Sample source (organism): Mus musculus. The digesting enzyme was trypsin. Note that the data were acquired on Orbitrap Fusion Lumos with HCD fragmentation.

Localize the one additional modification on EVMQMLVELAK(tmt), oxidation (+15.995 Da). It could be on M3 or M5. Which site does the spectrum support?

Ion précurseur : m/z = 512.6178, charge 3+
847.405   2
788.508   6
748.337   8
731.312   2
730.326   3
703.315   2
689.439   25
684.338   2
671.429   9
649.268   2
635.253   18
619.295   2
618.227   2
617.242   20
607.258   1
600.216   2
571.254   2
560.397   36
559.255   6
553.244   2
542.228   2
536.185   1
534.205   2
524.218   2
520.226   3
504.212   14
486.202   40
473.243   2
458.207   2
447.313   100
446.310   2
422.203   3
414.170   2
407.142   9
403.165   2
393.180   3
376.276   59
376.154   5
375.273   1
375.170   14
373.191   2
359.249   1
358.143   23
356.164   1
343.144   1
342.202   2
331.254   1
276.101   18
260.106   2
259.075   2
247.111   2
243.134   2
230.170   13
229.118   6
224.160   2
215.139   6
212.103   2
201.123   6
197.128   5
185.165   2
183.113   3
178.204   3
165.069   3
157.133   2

Localized to M3: EVM(ox)QMLVELAK(tmt). Looking at b3 at 376.154 and b4 at 504.212, the match is with M3, not with M5.

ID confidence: high
Fragment assignments: 201.123 is a2 | 215.139 is internal EL-CO | 224.160 is y2(2+) | 229.118 is b2 | 230.170 is intact tag | 243.134 is internal EL | 247.111 is internal VM(ox) | 260.106 is internal QM | 276.101 is internal M(ox)Q | 342.202 is internal LVE | 358.143 is b3-H2O | 359.249 is y1-NH3 | 373.191 is internal QML | 375.170 is internal VM(ox)Q | 376.154 is b3 | 376.276 is y1 | 407.142 is internal M(ox)QM | 447.313 is y2 | 473.243 is internal MLVE | 486.202 is b4-H2O | 504.212 is b4 | 520.226 is internal M(ox)QML | 560.397 is y3 | 571.254 is b5-CH4SO | 607.258 is a5 | 617.242 is b5-H2O | 618.227 is b5-NH3 | 635.253 is b5 | 671.429 is y4-H2O | 684.338 is b6-CH4SO | 689.439 is y4 | 730.326 is b6-H2O | 731.312 is b6-NH3 | 748.337 is b6 | 788.508 is y5 | 847.405 is b7